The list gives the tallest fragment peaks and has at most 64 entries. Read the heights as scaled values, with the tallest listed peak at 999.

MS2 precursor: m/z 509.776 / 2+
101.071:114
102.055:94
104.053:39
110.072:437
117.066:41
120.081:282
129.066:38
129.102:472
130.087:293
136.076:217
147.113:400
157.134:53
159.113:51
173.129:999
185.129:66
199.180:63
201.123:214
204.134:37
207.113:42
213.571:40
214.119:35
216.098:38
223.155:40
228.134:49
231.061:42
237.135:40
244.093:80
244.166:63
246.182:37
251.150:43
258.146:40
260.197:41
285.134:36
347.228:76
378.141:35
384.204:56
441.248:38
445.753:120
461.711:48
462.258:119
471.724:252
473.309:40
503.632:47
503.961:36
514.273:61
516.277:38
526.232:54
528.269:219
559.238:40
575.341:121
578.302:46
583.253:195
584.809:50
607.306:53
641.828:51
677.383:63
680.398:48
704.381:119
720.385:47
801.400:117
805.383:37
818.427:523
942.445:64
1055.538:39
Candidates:
1. SLNELDSLK	very strong
Matched intensity: 51%; Bond coverage: 7 of 8; From protein: Oxysterol-binding protein 2 (Osbp2, Q5QNQ6); Protein's organism: Mus musculus; Observed mass: 1017.537 Da; Order not fixed by the main ion series: S1-L2
Assigned peaks: 102.055 (E immonium), 129.102 (y1-H2O), 130.087 (y1-NH3), 147.113 (y1), 173.129 (a2), 201.123 (b2), 216.098 (int NE-CO), 228.134 (int LN), 244.093 (int NE), 260.197 (y2), 347.228 (y3), 462.258 (y4), 575.341 (y5), 704.381 (y6), 801.400 (y7-NH3), 818.427 (y7)

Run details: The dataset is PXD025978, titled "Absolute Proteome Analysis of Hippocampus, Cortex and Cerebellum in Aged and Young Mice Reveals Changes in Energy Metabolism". The sample derives from Mus musculus. Recorded for this sample: strain: C57BL/10J; extract: SDS lysate, MED FASP LysC and trypsin digest. Proteins were cut into peptides with trypsin. Measured on Q Exactive HF (HCD).